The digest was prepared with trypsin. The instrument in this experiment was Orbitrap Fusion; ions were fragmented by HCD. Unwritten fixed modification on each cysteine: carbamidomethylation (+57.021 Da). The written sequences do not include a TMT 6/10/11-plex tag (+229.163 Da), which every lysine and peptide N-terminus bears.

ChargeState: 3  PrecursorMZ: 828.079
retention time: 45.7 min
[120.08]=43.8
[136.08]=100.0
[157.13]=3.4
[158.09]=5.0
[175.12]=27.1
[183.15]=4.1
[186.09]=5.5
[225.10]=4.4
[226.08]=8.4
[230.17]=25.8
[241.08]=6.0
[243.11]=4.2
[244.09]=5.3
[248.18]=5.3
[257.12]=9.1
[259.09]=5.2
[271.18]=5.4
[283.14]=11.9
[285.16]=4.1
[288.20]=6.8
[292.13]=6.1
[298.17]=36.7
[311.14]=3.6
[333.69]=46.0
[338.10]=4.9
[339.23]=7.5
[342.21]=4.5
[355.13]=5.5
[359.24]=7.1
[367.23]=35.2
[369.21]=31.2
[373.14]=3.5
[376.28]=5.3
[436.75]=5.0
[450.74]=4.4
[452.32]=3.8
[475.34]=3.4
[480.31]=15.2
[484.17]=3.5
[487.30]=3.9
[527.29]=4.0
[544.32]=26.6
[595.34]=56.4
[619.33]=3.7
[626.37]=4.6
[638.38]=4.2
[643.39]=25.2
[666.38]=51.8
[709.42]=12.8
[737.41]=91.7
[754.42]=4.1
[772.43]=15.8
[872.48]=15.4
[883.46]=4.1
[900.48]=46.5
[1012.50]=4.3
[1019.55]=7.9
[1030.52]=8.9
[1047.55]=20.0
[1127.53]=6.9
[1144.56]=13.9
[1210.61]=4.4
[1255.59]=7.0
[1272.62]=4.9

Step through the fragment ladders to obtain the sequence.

The precursor, m/z 828.079 with charge state 3+, has neutral mass 2481.215 Da.

y ions read from the C-terminal end; the starting point is water plus a proton (19.018):
y1 175.12: +156.10 = R
y2 288.20: +113.08 = L/I
y3 359.24: +71.04 = A
y4 487.30: +128.06 = Q
y5 544.32: +57.02 = G
y6 643.39: +99.07 = V
y7 772.43: +129.04 = E
y9 1030.52: +258.09 = tentatively E + E
y10 1144.56: +114.04 = N
y11 1272.62: +128.06 = Q
The gap from the last y ion to the whole peptide (MH+) is 1209.60, which corresponds to an unresolved gap

b series from the N-terminal end, starting value H+ (1.007):
b1 367.23: +366.22 = H with the terminal +229.16
b2 480.31: +113.08 = L/I
b3 595.34: +115.03 = D
b4 666.38: +71.04 = A
b5 737.41: +71.03 = A
b6 900.48: +163.07 = Y
b7 1047.55: +147.07 = F
b8 1210.61: +163.06 = Y

Combined: HLDAAYFYQN[gap 258.09]EVGQALR. These steps give only the mass of each gap. Any L could be I.

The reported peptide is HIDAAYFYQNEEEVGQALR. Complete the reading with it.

258.09 = EE (calculated 258.085)
Total: 2481.213 Da calculated, 2481.215 Da from the precursor.

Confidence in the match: confident, 99%
Peak labels: {"Imm-Y": 136.08, "b5": 737.41, "b3": 595.34, "b4": 666.38, "b6": 900.48, "b4++": 333.69, "Imm-F": 120.08, "b3++": 298.17, "b1": 367.23, "b5++": 369.21, "y1": 175.12, "y5": 544.32, "intact tag": 230.17, "y6": 643.39, "b7": 1047.55, "y7": 772.43, "a6": 872.48, "b2": 480.31, "y10": 1144.56, "a5": 709.42, "YF-CO internal": 283.14, "GQA internal": 257.12, "y9": 1030.52, "NE-H2O internal": 226.08, "a7": 1019.55, "a1": 339.23, "y3": 359.24, "y11-NH3": 1255.59, "y10-NH3": 1127.53, "y2": 288.20, "YQ internal": 292.13, "EE-H2O internal": 241.08, "GQ internal": 186.09, "NEE-H2O internal": 355.13, "y2-NH3": 271.18, "NE internal": 244.09, "EE internal": 259.09, "y1-NH3": 158.09, "y11": 1272.62, "y3-NH3": 342.21, "b8": 1210.61, "b6++": 450.74, "y9-H2O": 1012.50, "a4": 638.38, "QN internal": 243.11, "y7-H2O": 754.42, "y8-H2O": 883.46, "VGQ internal": 285.16, "y5-NH3": 527.29, "y4": 487.30, "a2": 452.32, "YF internal": 311.14, "NEE internal": 373.14}